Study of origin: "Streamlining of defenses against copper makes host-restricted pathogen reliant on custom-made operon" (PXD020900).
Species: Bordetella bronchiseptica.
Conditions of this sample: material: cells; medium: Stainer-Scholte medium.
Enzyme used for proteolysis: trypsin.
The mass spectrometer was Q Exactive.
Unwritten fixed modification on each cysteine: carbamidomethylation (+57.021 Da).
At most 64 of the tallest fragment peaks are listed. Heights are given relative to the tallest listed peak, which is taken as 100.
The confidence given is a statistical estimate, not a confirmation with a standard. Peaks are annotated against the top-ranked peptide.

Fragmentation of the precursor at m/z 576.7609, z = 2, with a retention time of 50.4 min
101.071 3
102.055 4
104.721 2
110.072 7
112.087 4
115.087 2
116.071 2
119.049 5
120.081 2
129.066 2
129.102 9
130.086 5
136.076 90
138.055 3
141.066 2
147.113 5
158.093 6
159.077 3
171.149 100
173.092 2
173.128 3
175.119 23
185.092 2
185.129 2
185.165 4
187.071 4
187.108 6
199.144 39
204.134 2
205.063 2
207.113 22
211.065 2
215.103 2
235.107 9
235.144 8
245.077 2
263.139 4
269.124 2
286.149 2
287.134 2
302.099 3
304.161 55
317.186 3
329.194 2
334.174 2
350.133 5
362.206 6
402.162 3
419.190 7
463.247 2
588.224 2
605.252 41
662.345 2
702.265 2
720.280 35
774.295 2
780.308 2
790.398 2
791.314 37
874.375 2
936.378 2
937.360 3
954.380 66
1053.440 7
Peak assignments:
m/z 175.119: y1 +R
m/z 304.161: y2 +E
m/z 419.190: y3 +D
m/z 605.252: y5 +GE
m/z 720.280: y6 +D
m/z 791.314: y7 +A
m/z 954.380: y8 +Y
m/z 1053.440: y9 +V
m/z 199.144: b2 +VV
m/z 362.206: b3 +Y
m/z 158.093: y1-NH3
m/z 286.149: y2-H2O
m/z 287.134: y2-NH3
m/z 402.162: y3-NH3
m/z 588.224: y5-NH3
m/z 702.265: y6-H2O
m/z 774.295: y7-NH3
m/z 936.378: y8-H2O
m/z 937.360: y8-NH3
m/z 171.149: a2
m/z 159.077: int. AD-CO
m/z 187.071: int. AD
m/z 207.113: int. YA-CO
m/z 235.107: int. YA
m/z 235.144: int. VY-CO
m/z 245.077: int. ED
m/z 263.139: int. VY
m/z 302.099: int. DGE
m/z 334.174: int. VYA
m/z 350.133: int. YAD
m/z 102.055: imm. E
m/z 112.087: imm. R-NH3
m/z 136.076: imm. Y
Candidate: VVYADGEDER (confident)
Mods: none; Molecular formula: C48H73N13O20; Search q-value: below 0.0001; Protein match: Phosphate acetyl/butyryl transferase (L490_3445, A0ABR4RIZ7); Residues: 445-454; Species: Bordetella bronchiseptica; Measured neutral mass: 1151.507 Da